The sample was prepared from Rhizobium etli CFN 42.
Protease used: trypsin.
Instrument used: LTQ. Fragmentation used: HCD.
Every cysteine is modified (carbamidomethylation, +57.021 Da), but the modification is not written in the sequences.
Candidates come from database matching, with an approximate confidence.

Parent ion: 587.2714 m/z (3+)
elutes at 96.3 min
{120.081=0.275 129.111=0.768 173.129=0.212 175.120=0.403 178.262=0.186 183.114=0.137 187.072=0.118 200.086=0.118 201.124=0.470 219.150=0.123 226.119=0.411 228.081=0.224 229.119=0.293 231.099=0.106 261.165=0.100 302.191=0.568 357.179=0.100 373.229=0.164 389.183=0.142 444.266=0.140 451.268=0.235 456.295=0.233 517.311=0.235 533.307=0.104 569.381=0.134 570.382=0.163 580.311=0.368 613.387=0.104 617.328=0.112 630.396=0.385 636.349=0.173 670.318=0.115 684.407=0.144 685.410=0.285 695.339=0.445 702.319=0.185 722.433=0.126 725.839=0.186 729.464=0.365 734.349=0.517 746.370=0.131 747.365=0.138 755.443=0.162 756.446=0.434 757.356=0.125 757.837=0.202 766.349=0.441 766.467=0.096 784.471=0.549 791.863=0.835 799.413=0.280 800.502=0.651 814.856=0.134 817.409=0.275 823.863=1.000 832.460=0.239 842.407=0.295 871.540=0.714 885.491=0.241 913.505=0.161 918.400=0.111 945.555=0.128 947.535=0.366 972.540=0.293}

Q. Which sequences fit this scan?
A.
1. LDQM[Oxidation]REEFDEYLR | 99%

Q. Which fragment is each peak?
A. 120.081 is Imm-F, 175.120 is y1, 201.124 is a2, 229.119 is b2, 357.179 is b3, 451.268 is y3, 580.311 is y4, 670.318 is y10-CH4SO^2, 695.339 is y5, 702.319 is y10^2, 734.349 is y11-CH4SO^2, 757.837 is y11-NH3^2, 766.349 is y11^2, 791.863 is y12-CH4SO^2, 814.856 is y12-H2O^2, 823.863 is y12^2, 842.407 is y6, 918.400 is b7
Probably mixed in: DATEADLPAIR, 2+, precursor 586.30. Ions: 187.072 is b2, 456.295 is y4, 569.381 is y5, 684.407 is y6, 755.443 is y7